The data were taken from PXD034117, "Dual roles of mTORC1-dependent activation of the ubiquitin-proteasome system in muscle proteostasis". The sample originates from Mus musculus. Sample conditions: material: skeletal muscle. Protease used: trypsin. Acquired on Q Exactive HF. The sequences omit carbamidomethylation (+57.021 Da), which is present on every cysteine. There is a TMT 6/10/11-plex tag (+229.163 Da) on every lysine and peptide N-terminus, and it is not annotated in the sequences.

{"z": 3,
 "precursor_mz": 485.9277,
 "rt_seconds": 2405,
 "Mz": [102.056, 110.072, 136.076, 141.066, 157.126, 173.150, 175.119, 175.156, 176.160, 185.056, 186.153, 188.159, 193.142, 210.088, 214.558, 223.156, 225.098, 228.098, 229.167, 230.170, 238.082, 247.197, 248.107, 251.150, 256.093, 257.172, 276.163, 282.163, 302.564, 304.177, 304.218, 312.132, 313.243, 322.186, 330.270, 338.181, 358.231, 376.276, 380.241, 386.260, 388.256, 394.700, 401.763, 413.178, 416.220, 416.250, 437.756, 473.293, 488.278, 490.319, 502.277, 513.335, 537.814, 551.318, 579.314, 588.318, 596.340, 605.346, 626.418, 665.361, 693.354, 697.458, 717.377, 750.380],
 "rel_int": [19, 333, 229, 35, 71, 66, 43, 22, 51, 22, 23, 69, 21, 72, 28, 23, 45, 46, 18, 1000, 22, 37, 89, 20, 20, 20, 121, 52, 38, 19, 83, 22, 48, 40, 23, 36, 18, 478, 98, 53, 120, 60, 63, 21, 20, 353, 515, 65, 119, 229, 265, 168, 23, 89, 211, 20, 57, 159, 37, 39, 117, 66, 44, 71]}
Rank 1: WYNGTDNK (prob. 0.99)
PTMs: only the fixed ones
Molecular formula: C60[13C]8H100N14[15N]2O19
Precursor mass error: +3.6 ppm
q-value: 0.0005
From protein: Aspartate aminotransferase, cytoplasmic (Got1, P05201)
Residues: 123-130
Precursor neutral mass: 1454.761 Da
Matched peaks: 376.276 = y1; 490.319 = y2; 605.346 = y3; 416.250 = b1; 579.314 = b2; 693.354 = b3; 750.380 = b4; 473.293 = y2-NH3; 588.318 = y3-NH3; 388.256 = a1; 551.318 = a2; 665.361 = a3; 136.076 = immonium Y; 230.170 = tag ion